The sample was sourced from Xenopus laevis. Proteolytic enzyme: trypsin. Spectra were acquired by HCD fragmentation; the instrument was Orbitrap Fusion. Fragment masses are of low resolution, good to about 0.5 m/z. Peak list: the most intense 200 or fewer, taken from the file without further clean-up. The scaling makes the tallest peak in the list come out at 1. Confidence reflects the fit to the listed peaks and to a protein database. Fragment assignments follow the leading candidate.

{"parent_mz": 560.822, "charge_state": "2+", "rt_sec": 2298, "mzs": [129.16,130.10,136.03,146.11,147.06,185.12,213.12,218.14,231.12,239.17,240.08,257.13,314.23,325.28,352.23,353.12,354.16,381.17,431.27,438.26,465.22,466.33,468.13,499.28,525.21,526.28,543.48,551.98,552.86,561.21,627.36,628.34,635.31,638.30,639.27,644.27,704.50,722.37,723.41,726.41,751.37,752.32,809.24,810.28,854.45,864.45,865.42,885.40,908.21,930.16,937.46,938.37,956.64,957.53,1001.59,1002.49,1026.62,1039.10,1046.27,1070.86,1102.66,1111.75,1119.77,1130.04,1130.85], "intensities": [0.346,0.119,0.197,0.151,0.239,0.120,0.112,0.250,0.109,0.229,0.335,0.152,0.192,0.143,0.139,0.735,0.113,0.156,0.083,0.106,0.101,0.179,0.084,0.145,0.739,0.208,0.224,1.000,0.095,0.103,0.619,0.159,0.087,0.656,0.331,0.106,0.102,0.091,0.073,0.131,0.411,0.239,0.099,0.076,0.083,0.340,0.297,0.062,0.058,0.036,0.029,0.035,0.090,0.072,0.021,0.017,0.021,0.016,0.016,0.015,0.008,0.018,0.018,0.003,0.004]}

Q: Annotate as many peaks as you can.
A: 147.06 y1, 218.14 y2, 381.17 y3, 468.13 y4, 525.21 y5, 638.30 y6, 751.37 y7, 864.45 y8, 257.13 b2, 239.17 b2-H2O, 240.08 b2-NH3, 352.23 b3-H2O, 353.12 b3-NH3, 465.22 b4-H2O, 466.33 b4-NH3, 635.31 b6-H2O, 722.37 b7-H2O, 885.40 b8-H2O, 551.98 prec-H2O++, 136.03 immonium Y, 354.16 b3-NH3 13C, 526.28 y5 13C, 639.27 y6 13C, 752.32 y7 13C

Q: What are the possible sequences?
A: QQLLIGSYAK
Chance of being right: 99%

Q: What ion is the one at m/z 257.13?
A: Assignment for m/z 257.13: b2, i.e. the first 2 residues (QQ), charge 1+.

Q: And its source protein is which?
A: T-complex protein 1 subunit eta (XELAEV_18008749mg, A0A974I052), residues 540 to 549 (not unique: other genes encoding it, 5).

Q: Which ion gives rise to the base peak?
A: m/z 551.98 is due to prec-H2O++, that is, the whole peptide after loss of water.